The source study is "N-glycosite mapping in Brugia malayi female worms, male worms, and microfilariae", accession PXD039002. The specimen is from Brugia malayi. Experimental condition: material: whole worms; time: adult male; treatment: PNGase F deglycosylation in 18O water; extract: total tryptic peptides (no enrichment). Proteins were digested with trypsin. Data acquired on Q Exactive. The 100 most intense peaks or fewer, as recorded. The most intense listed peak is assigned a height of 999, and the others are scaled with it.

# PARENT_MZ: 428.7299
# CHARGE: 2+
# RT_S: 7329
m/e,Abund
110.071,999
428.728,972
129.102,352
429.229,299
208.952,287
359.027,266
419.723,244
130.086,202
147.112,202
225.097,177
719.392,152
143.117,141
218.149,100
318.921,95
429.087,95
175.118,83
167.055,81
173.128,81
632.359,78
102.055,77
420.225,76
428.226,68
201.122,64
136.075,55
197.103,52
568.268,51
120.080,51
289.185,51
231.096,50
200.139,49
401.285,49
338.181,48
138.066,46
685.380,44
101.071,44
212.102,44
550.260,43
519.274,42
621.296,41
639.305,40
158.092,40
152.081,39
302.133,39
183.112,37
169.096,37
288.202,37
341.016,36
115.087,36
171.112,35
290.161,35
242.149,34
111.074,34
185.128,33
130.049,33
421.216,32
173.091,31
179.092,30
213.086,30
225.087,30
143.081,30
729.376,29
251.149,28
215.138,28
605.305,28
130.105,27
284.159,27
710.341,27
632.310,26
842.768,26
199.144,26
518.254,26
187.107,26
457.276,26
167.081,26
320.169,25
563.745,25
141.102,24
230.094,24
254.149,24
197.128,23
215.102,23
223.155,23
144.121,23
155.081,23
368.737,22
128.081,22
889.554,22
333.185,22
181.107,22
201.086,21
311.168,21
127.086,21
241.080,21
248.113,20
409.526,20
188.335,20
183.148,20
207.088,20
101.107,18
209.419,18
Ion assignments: {"101.107": "Imm-K", "102.055": "Imm-E", "110.071": "Imm-H", "111.074": "Imm-H isotope", "115.087": "AA-CO internal", "129.102": "y1-H2O", "130.086": "y1-NH3", "130.105": "y1-H2O isotope", "143.081": "AA internal", "147.112": "y1", "173.091": "EA-CO internal", "197.103": "a2", "197.128": "IT-H2O internal", "200.139": "y2-H2O", "201.086": "EA internal", "201.122": "y2-NH3", "207.088": "b2-H2O", "213.086": "TE-H2O internal", "215.138": "IT internal", "218.149": "y2", "225.097": "b2", "231.096": "TE internal", "289.185": "y3", "302.133": "TEA internal", "320.169": "b3-H2O", "338.181": "b3", "419.723": "parent-H2O++", "420.225": "parent-H2O++ isotope", "421.216": "b4-H2O", "428.728": "parent++", "429.229": "parent++ isotope", "519.274": "y5", "550.260": "b5-H2O", "568.268": "b5", "621.296": "b6-H2O", "632.359": "y6", "639.305": "b6", "710.341": "b7", "719.392": "y7"}
Peptide matches: {"HSITEAAK": "secure"}
PTMs: none
Chemical formula: C36H61N11O13
Monoisotopic mass: 855.4450 Da
Precursor error: +0.3 ppm
Bond coverage: 6 of 7
Protein match: T-complex protein 1 subunit alpha (Bma-cct-1, A0A0K0JJG4)
Protein's organism: Brugia malayi
Measured neutral mass: 855.445 Da
Order taken from the database: T4-E5